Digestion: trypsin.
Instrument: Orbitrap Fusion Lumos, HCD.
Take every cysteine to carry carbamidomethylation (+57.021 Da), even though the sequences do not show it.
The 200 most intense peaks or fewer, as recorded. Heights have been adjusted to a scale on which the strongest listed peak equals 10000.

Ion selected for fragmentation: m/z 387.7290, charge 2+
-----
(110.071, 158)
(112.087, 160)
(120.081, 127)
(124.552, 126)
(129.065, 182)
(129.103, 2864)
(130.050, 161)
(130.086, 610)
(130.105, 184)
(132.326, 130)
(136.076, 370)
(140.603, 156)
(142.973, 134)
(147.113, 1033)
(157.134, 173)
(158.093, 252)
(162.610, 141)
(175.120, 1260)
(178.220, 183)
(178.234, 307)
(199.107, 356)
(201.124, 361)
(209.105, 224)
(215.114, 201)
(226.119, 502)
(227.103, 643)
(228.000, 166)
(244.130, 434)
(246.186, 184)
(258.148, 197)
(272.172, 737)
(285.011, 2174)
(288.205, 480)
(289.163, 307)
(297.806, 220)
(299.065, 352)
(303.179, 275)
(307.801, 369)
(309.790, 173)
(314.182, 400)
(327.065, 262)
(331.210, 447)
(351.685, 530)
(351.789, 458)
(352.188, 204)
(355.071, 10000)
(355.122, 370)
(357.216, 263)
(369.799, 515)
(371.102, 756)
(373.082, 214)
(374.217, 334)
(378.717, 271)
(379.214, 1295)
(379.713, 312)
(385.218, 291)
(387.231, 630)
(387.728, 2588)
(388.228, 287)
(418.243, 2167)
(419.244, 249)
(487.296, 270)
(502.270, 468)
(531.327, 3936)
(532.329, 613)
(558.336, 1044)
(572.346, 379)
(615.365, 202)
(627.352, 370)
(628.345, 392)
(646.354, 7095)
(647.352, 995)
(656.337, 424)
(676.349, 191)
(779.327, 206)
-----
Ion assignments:
112.087 imm(R-NH3)
158.093 y1-NH3
175.120 y1
215.114 y2-NH3
226.119 b2-H2O
227.103 b2-NH3
244.130 b2
314.182 y3-NH3
331.210 y3
357.216 b3
379.214 precursor-NH3^2+
379.713 precursor-NH3^2+ M+1
387.728 precursor^2+
388.228 precursor^2+ M+1
418.243 y4
419.244 y4 M+1
531.327 y5
532.329 y5 M+1
628.345 y6-H2O
646.354 y6
647.352 y6 M+1
Match: KDISVGR (secure)
Molecular formula: C32H59N11O11
Bond coverage: 5 of 6
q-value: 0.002
Measured neutral mass: 773.443 Da